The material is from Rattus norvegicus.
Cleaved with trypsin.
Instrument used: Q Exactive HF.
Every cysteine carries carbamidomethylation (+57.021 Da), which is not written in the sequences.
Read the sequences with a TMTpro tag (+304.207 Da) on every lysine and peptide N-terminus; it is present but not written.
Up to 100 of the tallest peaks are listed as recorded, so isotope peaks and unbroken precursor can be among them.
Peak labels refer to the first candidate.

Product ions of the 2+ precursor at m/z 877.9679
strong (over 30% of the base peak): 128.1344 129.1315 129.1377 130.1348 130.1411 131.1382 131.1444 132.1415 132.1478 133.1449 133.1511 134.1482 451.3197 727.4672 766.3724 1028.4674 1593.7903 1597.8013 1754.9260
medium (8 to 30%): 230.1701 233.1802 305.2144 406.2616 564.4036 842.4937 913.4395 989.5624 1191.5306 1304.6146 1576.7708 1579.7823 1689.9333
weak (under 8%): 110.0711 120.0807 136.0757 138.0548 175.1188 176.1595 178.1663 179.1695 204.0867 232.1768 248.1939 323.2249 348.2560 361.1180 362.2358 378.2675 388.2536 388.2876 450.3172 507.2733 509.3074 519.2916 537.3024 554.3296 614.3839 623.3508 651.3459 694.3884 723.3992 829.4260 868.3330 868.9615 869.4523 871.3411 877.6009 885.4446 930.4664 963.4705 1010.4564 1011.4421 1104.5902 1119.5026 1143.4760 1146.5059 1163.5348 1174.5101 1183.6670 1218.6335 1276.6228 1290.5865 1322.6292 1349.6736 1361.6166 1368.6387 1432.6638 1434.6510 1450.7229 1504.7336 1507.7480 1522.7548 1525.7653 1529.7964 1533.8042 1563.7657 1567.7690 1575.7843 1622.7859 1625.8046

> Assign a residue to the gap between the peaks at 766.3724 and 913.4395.
Observed difference: 147.0671. Matching residue: phenylalanine (F). Residue mass: 147.0684.

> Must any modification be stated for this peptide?
Negative.

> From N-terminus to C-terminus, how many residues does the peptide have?
Peptide length = 9 residues.

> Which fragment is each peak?
| m/z | ion |
|---|---|
| 120.0807 | imm F |
| 128.1344 | tag reporter |
| 129.1315 | tag reporter |
| 129.1377 | tag reporter |
| 130.1348 | tag reporter |
| 130.1411 | tag reporter |
| 131.1382 | tag reporter |
| 131.1444 | tag reporter |
| 132.1415 | tag reporter |
| 132.1478 | tag reporter |
| 133.1449 | tag reporter |
| 133.1511 | tag reporter |
| 134.1482 | tag reporter |
| 136.0757 | imm Y |
| 305.2144 | intact tag |
| 361.1180 | int MND |
| 378.2675 | a1 |
| 406.2616 | b1 |
| 451.3197 | y1 |
| 509.3074 | a2 |
| 519.2916 | b2-H2O |
| 537.3024 | b2 |
| 564.4036 | y2 |
| 623.3508 | a3 |
| 651.3459 | b3 |
| 727.4672 | y3 |
| 766.3724 | b4 |
| 842.4937 | y4 |
| 868.9615 | precursor-H2O++ |
| 869.4523 | precursor-NH3++ |
| 885.4446 | a5 |
| 913.4395 | b5 |
| 989.5624 | y5 |
| 1010.4564 | b6-H2O |
| 1011.4421 | b6-NH3 |
| 1028.4674 | b6 |
| 1104.5902 | y6 |
| 1163.5348 | a7 |
| 1174.5101 | b7-NH3 |
| 1191.5306 | b7 |
| 1218.6335 | y7 |
| 1276.6228 | a8 |
| 1304.6146 | b8 |
| 1349.6736 | y8 |
| 1754.9260 | precursor |

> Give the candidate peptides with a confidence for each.
TMNDFDYLK [very high]

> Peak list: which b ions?
b1, b2, b3, b4, b5, b6, b7 and b8.

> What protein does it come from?
RAC-beta serine/threonine-protein kinase (Akt2, P47197), residues 148 to 156; it is shared, with other genes numbering 1.